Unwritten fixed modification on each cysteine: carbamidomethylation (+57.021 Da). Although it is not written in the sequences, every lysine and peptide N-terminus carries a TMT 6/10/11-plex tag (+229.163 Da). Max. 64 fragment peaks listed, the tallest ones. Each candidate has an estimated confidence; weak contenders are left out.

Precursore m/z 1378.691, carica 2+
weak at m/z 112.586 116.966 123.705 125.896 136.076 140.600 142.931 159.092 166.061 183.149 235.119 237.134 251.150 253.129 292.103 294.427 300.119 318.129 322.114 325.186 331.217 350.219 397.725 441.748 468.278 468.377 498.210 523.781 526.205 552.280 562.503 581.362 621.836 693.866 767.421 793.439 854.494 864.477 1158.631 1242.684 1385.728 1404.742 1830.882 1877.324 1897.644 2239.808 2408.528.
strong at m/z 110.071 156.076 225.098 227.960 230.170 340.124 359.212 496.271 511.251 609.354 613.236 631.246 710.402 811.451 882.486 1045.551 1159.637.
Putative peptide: EHITTAYITGSPLNADIVHSDWS, 0.90
PTMs: only the fixed ones; Calculated mass: 2755.3656 Da; Matched intensity: 64%; Measured neutral mass: 2755.367 Da
Ions assigned:
m/z 110.071: H immonium
m/z 136.076: Y immonium
m/z 159.092: W immonium
m/z 225.098: HS internal
m/z 230.170: intact tag
m/z 237.134: VH internal
m/z 251.150: HI internal
m/z 322.114: HSD-H2O internal
m/z 325.186: PLN internal
m/z 331.217: a(1)
m/z 340.124: HSD internal
m/z 350.219: IVH internal
m/z 359.212: b(1)
m/z 468.278: a(2)
m/z 496.271: b(2)
m/z 511.251: PLNAD internal
m/z 526.205: HSDW internal
m/z 581.362: a(3)
m/z 609.354: b(3)
m/z 613.236: y(5)-H2O
m/z 631.246: y(5)
m/z 710.402: b(4)
m/z 793.439: b(5)-H2O
m/z 811.451: b(5)
m/z 854.494: a(6)
m/z 882.486: b(6)
m/z 1045.551: b(7)
m/z 1158.631: b(8)
m/z 1159.637: b(8) iso1
m/z 1385.728: b(11)-H2O

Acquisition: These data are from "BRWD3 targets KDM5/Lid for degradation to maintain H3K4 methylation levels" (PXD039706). Material from Drosophila melanogaster was analysed. The peptides come from proteins digested with trypsin. Spectra were acquired by HCD fragmentation; the instrument was Orbitrap Fusion.